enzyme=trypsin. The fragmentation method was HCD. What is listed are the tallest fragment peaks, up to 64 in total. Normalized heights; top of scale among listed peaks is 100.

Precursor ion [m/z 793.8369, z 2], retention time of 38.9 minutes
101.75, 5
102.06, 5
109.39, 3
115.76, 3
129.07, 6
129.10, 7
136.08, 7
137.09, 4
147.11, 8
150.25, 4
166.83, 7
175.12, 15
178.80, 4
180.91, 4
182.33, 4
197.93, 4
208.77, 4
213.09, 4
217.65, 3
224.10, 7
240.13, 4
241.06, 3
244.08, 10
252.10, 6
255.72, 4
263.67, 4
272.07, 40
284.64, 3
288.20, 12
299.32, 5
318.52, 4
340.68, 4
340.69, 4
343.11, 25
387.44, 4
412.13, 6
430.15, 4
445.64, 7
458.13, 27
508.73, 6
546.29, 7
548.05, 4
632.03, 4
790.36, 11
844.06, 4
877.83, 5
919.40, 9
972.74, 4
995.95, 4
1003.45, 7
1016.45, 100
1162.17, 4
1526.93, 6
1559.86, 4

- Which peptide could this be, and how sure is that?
  [Gln->pyro-Glu]-QC[Carbamidomethyl]ADLPEEDEELR (99%)

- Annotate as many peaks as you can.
  y8 = 1016.45, b2 = 272.07, b4 = 458.13, b3 = 343.11, y1 = 175.12, y2 = 288.20, y6 = 790.36, a2 = 244.08, y7 = 919.40, y4 = 546.29, y8^2 = 508.73, imm. E = 102.06

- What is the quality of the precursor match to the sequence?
  Since the calculated m/z is 793.8356, the error works out to +1.7 ppm.